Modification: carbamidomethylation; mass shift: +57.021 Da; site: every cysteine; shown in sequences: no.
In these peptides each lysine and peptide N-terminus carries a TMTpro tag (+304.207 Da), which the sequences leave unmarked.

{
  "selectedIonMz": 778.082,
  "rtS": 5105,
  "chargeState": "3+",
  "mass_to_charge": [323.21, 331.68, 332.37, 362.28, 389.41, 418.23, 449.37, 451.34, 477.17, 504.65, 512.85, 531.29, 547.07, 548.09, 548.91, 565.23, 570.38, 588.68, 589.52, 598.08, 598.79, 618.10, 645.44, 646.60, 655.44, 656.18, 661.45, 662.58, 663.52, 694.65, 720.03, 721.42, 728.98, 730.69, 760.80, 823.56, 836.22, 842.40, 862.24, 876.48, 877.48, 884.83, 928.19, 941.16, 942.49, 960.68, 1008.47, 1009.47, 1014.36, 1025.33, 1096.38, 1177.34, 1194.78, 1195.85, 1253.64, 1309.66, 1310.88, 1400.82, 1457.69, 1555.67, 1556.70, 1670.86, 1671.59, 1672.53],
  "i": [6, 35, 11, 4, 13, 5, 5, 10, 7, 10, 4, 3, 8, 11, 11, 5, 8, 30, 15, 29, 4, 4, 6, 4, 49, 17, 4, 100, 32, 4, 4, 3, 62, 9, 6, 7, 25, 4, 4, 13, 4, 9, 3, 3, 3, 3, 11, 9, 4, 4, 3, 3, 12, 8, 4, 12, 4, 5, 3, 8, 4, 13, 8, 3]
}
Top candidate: IEFEGQSVDFVDPNK, 99%
Mods: only the fixed ones | Elemental formula: C93[13C]14H164N20[15N]4O33 | Monoisotopic mass: 2331.2244 Da | Share of listed intensity explained: 70% | Backbone bonds with an ion: 11 of 14 | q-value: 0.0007 | Organism: Mus musculus | Neutral mass: 2331.224 Da | Residues whose order the peaks leave open: E2-E4, G5-Q6
Fragment assignments:
ion	m/z
y(3)	662.58
b(10)++	728.98
b(9)++	655.44
y(3)++	331.68
y(3) isotope	663.52
b(8)-H2O++	588.68
b(8)++	598.08
b(12)++	836.22
y(4)++	389.41
y(5)	876.48
b(12)	1670.86
b(8)	1194.78
b(9)	1309.66
b(6)	1008.47
b(7)++	548.09
y(1)	451.34
b(6) isotope	1009.47
b(8) isotope	1195.85
b(11)	1555.67
b(4)	823.56
y(3)-NH3	645.44
b(1)	418.23
y(2)	565.23
y(5) isotope	877.48
b(10)-H2O++	720.03
b(11) isotope	1556.70

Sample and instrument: Sample from Mus musculus. The sample: material: liver; mixed channels: liver from 8 mouse strains (129S1/SvImJ, A/J, C57BL/6J, CAST/EiJ, NOD/ShiLtJ, NZO/HlLtJ, PWK/PhJ, WSB/EiJ). For digestion, trypsin was used. Instrument = Orbitrap Eclipse; fragmentation = CID. The fragment scans are low resolution (about ±0.5 m/z).